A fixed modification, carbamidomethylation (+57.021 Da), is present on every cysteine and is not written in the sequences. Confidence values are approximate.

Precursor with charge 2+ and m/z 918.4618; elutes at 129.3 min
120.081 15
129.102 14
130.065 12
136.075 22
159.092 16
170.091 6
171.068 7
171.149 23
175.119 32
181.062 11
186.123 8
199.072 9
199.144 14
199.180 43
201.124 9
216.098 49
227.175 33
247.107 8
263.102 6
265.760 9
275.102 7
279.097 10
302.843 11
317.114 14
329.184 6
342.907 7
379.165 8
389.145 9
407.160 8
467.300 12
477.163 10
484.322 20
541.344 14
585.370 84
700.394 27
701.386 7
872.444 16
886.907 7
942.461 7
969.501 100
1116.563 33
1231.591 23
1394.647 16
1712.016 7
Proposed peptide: LLSQYDFPGDDTPVIR (secure, 99%)
Precursor error: -0.6 ppm
Species: Proteus mirabilis
Neutral mass: 1834.909 Da
Peptide ends: one end was not made by the enzyme
Identified fragments: {"120.081": "imm. F", "136.075": "imm. Y", "175.119": "y1", "199.180": "a2", "201.124": "internal LS", "216.098": "internal SQ", "227.175": "b2", "263.102": "internal DF", "279.097": "internal YD", "329.184": "internal LSQ", "467.300": "y4-NH3", "484.322": "y4", "585.370": "y5", "700.394": "y6", "872.444": "y8", "969.501": "y9", "1116.563": "y10", "1231.591": "y11", "1394.647": "y12"}

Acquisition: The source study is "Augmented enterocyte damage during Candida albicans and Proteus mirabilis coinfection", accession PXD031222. Species in the dataset: Candida albicans and Proteus mirabilis HI4320. Conditions of this sample: strain: HI4320; medium: KBM cell culture medium; treatment: none (unconditioned medium); time: 5 h. Peptides were produced with trypsin as the protease. Data were collected on Q Exactive HF.